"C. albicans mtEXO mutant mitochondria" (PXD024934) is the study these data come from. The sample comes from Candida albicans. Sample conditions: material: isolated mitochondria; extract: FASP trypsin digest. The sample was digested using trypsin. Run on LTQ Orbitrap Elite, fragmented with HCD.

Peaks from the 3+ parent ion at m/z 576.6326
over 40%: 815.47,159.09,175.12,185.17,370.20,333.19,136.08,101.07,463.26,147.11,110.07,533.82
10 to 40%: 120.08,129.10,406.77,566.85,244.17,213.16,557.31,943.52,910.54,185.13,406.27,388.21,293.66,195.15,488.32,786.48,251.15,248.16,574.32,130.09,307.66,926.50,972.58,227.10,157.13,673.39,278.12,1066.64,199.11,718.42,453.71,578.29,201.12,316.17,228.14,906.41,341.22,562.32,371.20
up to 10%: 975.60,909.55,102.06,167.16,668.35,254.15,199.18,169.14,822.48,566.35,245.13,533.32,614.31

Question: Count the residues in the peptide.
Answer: It contains 14 residues.

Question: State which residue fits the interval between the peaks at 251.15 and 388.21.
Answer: The gap equals 137.06 and corresponds to histidine (H), which has a residue mass of 137.06.

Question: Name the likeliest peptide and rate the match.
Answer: HIHPEYEFLNTVTK
Assignment confidence: 0.99

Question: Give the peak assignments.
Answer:
y(1)	147.11
y(2)	248.16
y(5)	562.32
y(7)	822.48
b(2)	251.15
b(3)	388.21
b(5)	614.31
b(5)++	307.66
b(7)	906.41
b(7)++	453.71
y(1)-H2O	129.10
y(1)-NH3	130.09
b(3)-H2O	370.20
immonium E	102.06
immonium H	110.07
immonium F	120.08
immonium Y	136.08

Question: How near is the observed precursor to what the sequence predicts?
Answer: Error in ppm: +4.7 (calculated m/z 576.6299).

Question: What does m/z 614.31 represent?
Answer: m/z 614.31 is due to b(5), that is, the first 5 residues (HIHPE), charge 1+.

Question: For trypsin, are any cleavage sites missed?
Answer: Missed sites: 0.